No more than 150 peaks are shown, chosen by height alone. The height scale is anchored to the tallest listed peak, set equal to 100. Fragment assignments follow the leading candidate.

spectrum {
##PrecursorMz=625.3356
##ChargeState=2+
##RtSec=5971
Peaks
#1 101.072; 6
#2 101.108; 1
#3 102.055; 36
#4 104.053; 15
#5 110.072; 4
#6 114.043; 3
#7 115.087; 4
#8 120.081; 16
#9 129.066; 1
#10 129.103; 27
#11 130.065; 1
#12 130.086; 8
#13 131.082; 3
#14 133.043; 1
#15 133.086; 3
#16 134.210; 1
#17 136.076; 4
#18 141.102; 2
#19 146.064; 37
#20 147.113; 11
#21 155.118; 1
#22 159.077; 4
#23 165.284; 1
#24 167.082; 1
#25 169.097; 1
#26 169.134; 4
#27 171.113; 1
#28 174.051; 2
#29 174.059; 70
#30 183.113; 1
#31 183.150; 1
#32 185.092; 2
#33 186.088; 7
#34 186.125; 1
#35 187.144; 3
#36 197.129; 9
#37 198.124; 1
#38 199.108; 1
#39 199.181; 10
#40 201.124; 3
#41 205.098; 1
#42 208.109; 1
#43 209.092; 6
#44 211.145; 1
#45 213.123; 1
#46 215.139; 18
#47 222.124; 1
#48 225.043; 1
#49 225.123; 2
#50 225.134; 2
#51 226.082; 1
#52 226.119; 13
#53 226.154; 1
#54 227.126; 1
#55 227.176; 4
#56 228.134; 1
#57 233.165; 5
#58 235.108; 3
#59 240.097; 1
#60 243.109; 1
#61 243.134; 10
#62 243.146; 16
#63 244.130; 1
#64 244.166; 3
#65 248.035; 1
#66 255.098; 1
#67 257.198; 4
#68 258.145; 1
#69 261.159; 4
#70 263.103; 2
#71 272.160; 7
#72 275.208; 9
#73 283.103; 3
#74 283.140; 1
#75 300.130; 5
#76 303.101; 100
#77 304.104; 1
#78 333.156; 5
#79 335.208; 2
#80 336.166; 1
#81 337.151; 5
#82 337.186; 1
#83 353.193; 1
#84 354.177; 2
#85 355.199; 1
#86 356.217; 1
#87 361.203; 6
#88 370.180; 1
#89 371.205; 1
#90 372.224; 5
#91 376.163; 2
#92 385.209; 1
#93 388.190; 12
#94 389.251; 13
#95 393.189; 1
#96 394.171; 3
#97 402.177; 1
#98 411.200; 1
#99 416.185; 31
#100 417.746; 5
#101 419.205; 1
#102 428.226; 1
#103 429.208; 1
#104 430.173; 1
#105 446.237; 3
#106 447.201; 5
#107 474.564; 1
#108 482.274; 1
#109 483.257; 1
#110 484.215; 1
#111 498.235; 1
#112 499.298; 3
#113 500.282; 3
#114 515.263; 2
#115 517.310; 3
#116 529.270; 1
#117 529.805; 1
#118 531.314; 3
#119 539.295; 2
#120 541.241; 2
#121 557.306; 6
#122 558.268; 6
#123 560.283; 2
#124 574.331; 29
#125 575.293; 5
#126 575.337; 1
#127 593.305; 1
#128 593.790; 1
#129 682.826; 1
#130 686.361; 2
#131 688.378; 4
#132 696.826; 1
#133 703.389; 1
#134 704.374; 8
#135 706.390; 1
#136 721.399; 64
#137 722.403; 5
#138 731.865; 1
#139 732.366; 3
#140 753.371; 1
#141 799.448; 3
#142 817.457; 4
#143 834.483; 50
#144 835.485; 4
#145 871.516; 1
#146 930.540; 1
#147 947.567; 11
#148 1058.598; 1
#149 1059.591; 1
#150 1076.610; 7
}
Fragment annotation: y1+ +K 147.11, y2+ +K 275.21, y3+ +N 389.25, y4+ +Q 517.31, y5+ +G 574.33, y6+ +F 721.40, y6++ 361.20, y7+ +I 834.48, y7++ 417.75, y8+ +I 947.57, y9+ +E 1076.61, b1+ +[+42.0106]-M 174.06, b2+ +E 303.10, b3+ +I 416.19, b4+ +I 529.27, y1-H2O+ 129.10, y1-NH3+ 130.09, y2-H2O+ 257.20, y3-NH3+ 372.22, y4-H2O+ 499.30, y4-NH3+ 500.28, y5-NH3+ 557.31, y6-NH3+ 704.37, y7-NH3+ 817.46, y8-NH3+ 930.54, y9-H2O+ 1058.60, y9-H2O++ 529.81, a1+ 146.06, a3+ 388.19, int(GQ) 186.09, int(II-CO) 199.18, int(FG) 205.10, int(EI-CO) 215.14, int(EI-H2O) 225.12, int(II) 227.18, int(IF-CO) 233.17, int(QN) 243.11, int(EI) 243.13, int(NK) 243.15, int(IF) 261.16, int(GQN) 300.13, int(FGQ) 333.16, int(EII) 356.22, int(QNK) 371.21, int(GQNK) 428.23, int(IFGQ) 446.24, int(FGQN) 447.20, immonium Q 101.07, immonium K 101.11, immonium E 102.06, immonium M 104.05, immonium F 120.08, b2+ isotope 304.10, y5+ isotope 575.34, y6+ isotope 722.40, y7+ isotope 835.49
Top hit: [+42.0106]-MEIIFGQNKK
Reliability: high
Chemical formula: C56H92N14O16S
Monoisotopic mass: 1248.6536 Da
Error: +2.4 ppm
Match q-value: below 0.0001
Protein: Beta,beta-carotene 15,15'-dioxygenase (Bco1, Q9JJS6)
Observed mass: 1248.657 Da
Residues whose order the peaks leave open: none

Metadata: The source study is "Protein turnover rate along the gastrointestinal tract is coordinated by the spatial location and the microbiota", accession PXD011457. The sample derives from Mus musculus. Recorded for this sample: fraction: SAX fraction pH 11. enzyme=trypsin. The experiment used HCD for fragmentation.